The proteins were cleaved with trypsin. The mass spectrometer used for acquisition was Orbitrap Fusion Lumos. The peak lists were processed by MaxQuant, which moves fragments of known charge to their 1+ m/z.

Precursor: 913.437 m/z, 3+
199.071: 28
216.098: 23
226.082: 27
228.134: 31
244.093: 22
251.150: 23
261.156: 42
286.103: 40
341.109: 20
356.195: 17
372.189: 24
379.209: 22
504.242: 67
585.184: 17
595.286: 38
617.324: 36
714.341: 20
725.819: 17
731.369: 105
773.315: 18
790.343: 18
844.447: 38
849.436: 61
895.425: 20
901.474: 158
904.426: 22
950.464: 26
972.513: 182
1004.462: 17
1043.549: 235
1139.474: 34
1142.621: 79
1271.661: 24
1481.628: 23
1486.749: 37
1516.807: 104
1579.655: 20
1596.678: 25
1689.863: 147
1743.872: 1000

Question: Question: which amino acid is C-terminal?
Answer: Residue: lysine (K).

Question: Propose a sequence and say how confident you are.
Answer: SSENDNNQIHITNEVAAGINLNENK
Confidence in the match: 99%

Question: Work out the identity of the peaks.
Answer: 216.098 int. TN, 226.082 int. EN-H2O, 228.134 int. IN, 244.093 int. EN, 251.150 int. IH, 261.156 y2, 286.103 b3-H2O, 356.195 int. NQI, 372.189 y3-H2O, 379.209 int. QIH, 504.242 y4, 617.324 y5, 714.341 y6-NH3, 725.819 b13-NH3^2+, 731.369 y6, 790.343 b14-NH3^2+, 844.447 y7, 901.474 y8, 972.513 y9, 1043.549 y10, 1139.474 b10, 1142.621 y11, 1271.661 y12, 1486.749 y14, 1579.655 b14-NH3, 1596.678 b14

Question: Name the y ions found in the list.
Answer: y2, y4, y5, y6, y7, y8, y9, y10, y11, y12 and y14.